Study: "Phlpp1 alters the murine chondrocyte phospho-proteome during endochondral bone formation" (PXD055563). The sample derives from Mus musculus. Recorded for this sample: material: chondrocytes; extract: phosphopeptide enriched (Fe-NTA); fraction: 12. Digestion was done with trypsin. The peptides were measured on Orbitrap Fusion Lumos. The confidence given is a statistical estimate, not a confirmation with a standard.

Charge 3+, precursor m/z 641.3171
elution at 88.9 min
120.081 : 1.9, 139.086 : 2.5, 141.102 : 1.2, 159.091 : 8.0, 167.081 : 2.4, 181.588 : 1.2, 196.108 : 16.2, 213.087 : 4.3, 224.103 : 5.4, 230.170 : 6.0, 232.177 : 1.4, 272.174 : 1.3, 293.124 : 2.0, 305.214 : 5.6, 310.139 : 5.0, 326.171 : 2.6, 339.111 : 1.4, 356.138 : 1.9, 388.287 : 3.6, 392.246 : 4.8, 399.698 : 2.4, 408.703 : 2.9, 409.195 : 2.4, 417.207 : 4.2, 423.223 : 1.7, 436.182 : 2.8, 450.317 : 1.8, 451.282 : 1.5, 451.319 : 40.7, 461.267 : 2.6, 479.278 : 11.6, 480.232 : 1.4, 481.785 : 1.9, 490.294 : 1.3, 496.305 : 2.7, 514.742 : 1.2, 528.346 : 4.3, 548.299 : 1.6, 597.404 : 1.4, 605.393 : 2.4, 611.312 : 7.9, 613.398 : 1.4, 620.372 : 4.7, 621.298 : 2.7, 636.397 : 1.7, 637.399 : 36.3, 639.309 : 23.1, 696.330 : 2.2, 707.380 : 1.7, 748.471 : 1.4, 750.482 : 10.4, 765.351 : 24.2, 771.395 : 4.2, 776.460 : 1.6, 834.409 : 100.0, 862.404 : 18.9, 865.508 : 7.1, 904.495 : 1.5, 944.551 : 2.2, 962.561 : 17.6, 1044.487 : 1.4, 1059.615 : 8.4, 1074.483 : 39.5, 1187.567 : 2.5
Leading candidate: [+304.2071]-SSC[+57.0215]GS[+79.9663]PPDLWK[+304.2071] (confidence 99%)
Mass error: -0.4 ppm
Matched intensity: 60%
Species: Mus musculus
Order not shown by the fragments: none
Annotated peaks:
159.091  imm(W)
213.087  internal PD
305.214  cleaved tag
310.139  internal PPD
326.171  internal PDL
392.246  b_1
423.223  internal PPDL
451.282  a_2
451.319  y_1
461.267  b_2-H2O
479.278  b_2
481.785  y_5^2+
611.312  a_3
620.372  y_2-NH3
621.298  b_3-H2O
637.399  y_2
639.309  b_3
696.330  b_4
750.482  y_3
765.351  b_5-H3PO4
862.404  b_6-H3PO4
865.508  y_4
944.551  y_5-H2O
962.561  y_5
1059.615  y_6
1074.483  b_8-H3PO4
1187.567  b_9-H3PO4